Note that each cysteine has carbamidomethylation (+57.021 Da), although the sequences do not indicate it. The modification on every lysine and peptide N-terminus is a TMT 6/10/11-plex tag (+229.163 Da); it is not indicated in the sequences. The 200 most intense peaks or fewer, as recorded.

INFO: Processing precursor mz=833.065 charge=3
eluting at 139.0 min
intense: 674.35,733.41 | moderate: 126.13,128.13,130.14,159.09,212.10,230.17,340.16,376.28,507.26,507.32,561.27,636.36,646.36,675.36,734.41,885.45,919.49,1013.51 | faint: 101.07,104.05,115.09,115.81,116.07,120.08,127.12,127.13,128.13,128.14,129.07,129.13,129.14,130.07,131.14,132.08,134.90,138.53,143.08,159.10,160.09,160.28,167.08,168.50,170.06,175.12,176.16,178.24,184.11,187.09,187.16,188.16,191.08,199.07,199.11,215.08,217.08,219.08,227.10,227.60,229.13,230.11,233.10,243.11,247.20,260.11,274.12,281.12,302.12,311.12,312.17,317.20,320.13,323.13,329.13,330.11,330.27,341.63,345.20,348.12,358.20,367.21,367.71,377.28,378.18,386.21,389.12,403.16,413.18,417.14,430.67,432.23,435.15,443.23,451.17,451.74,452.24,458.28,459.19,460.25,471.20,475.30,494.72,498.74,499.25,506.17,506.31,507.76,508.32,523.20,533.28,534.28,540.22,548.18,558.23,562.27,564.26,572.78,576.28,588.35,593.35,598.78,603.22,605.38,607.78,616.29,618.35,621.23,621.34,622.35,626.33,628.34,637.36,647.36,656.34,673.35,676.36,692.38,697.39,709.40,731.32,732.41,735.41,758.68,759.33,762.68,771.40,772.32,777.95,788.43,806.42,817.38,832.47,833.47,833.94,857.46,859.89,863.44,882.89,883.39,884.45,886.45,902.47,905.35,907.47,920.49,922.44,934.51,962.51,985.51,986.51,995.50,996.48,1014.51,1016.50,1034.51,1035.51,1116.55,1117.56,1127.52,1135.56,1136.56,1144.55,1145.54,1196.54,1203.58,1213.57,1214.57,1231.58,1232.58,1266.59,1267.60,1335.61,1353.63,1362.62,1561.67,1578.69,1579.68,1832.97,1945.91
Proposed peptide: SDELPNQMSMTDWPEMK
Reliability: high, 99%
Modified residues: only the fixed ones
Calculated monoisotopic mass: 2496.1741 Da
Intensity explained: 81%
Backbone bonds with an ion: 16 of 16
Order not shown by the fragments: none
Matched peaks: 376.28: y1 +K, 507.32: y2 +M, 636.36: y3 +E, 733.41: y4 +P, 367.21: y4^2, 919.49: y5 +W, 460.25: y5^2, 1034.51: y6 +D, 1135.56: y7 +T, 1266.59: y8 +M, 1353.63: y9 +S, 317.20: b1 +S, 432.23: b2 +D, 561.27: b3 +E, 674.35: b4 +L, 771.40: b5 +P, 885.45: b6 +N, 1013.51: b7 +Q, 1144.55: b8 +M, 1231.58: b9 +S, 1362.62: b10 +M, 1578.69: b12 +TD, 618.35: y3-H2O, 358.20: y4-H2O^2, 1016.50: y6-H2O, 1335.61: y9-H2O, 656.34: b4-H2O, 995.50: b7-H2O, 996.48: b7-NH3, 1127.52: b8-NH3, 1213.57: b9-H2O, 1561.67: b12-NH3, 533.28: a3, 646.36: a4, 857.46: a6, 985.51: a7, 1116.55: a8, 1203.58: a9, 184.11: PN-CO internal, 191.08: MS-CO internal, 199.07: TD-H2O internal, 199.11: PE-CO internal, 212.10: PN internal, 215.08: MT-H2O internal, 217.08: TD internal, 219.08: MS internal, 227.10: PE internal, 233.10: MT internal, 243.11: NQ internal, 260.11: QM internal, 302.12: SMT-H2O internal, 320.13: SMT internal, 330.11: MTD-H2O internal, 340.16: PNQ internal, 348.12: MTD internal, 403.16: TDW internal, 413.18: WPE internal, 435.15: SMTD internal, 451.17: MSMT internal, 471.20: PNQM internal, 558.23: PNQMS internal, 101.07: imm Q, 104.05: imm M, 159.09: imm W, 230.17: cleaved tag, 126.13: tag reporter, 127.12: tag reporter, 127.13: tag reporter, 128.13: tag reporter, 128.13: tag reporter, 128.14: tag reporter, 129.13: tag reporter, 129.14: tag reporter, 130.14: tag reporter, 131.14: tag reporter, 160.09: imm W iso1, 367.71: y4^2 iso1, 377.28: y1 iso1, 508.32: y2 iso1, 534.28: a3 iso1, 562.27: b3 iso1, 637.36: y3 iso1, 647.36: a4 iso1, 675.36: b4 iso1, 676.36: b4 iso2, 734.41: y4 iso1, 735.41: y4 iso2, 886.45: b6 iso1, 920.49: y5 iso1, 986.51: a7 iso1, 1014.51: b7 iso1, 1035.51: y6 iso1, 1117.56: a8 iso1, 1136.56: y7 iso1, 1145.54: b8 iso1, 1214.57: b9-H2O iso1, 1232.58: b9 iso1, 1267.60: y8 iso1, 1579.68: b12 iso1

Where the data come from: Derived from Felis catus. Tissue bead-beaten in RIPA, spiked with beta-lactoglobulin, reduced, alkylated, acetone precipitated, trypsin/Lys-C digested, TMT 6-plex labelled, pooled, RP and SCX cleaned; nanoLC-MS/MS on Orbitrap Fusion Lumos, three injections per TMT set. Sample conditions: material: kidney cortex. The enzyme used for digestion was trypsin. Analysis was carried out on Orbitrap Fusion Lumos.